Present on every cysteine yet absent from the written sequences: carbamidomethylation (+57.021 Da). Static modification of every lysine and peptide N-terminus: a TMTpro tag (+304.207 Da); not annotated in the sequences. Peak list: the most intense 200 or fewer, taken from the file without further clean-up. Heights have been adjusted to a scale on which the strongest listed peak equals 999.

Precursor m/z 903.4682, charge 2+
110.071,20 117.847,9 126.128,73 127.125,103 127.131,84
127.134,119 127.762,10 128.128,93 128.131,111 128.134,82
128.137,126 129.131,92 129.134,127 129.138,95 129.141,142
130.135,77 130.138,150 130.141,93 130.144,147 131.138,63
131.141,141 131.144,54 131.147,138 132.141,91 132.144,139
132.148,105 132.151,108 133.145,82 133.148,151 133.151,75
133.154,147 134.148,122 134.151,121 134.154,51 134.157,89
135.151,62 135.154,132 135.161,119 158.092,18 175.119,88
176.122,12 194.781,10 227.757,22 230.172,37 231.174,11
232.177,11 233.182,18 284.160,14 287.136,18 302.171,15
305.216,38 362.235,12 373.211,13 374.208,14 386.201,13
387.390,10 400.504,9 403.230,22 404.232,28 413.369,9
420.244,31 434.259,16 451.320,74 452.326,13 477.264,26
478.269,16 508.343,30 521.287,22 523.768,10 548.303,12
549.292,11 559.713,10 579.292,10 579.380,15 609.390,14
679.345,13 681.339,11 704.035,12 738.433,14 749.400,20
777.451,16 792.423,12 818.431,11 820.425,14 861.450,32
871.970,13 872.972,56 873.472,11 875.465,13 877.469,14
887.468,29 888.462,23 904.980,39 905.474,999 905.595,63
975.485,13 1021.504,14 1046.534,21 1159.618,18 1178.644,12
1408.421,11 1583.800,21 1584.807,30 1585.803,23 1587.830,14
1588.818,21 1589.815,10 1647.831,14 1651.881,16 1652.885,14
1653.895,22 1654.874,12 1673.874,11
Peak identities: 451.320 y1 +K; 508.343 y2 +G; 609.390 y3 +T; 738.433 y4 +E; 362.235 b1 +G; 477.264 b2 +D; 548.303 b3 +A; 679.345 b4 +M; 792.423 b5 +I; 875.465 b6-CH4SO; 305.216 cleaved tag; 126.128 reporter; 127.125 reporter; 127.131 reporter; 127.134 reporter; 128.128 reporter; 128.131 reporter; 128.134 reporter; 128.137 reporter; 129.131 reporter; 129.134 reporter; 129.138 reporter; 129.141 reporter; 130.135 reporter; 130.138 reporter; 130.141 reporter; 130.144 reporter; 131.138 reporter; 131.141 reporter; 131.144 reporter; 131.147 reporter; 132.141 reporter; 132.144 reporter; 132.148 reporter; 132.151 reporter; 133.145 reporter; 133.148 reporter; 133.151 reporter; 133.154 reporter; 134.148 reporter; 134.151 reporter; 134.154 reporter; 134.157 reporter; 135.151 reporter; 135.154 reporter; 135.161 reporter; 452.326 y1 isotope; 478.269 b2 isotope
Rank 1: GDAMIM[Oxidation]EETGK, probability 0.90
Modifications: oxidation on M6 | Chemical formula: C63[13C]14H130N14[15N]4O26S2 | Mass error: +1.2 ppm | Cleavages seen: 9 of 10 | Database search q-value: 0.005 | Source protein: Proliferation-associated protein 2G4 (PA2G4, Q9UQ80) | Residues: 52-62 | Species: Homo sapiens | Neutral mass: 1804.922 Da | Residues the ladder does not order: M6-E7

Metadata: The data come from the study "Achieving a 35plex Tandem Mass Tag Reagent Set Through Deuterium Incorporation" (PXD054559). Species: Homo sapiens. Digestion protease: trypsin. Which fragmentation method? HCD.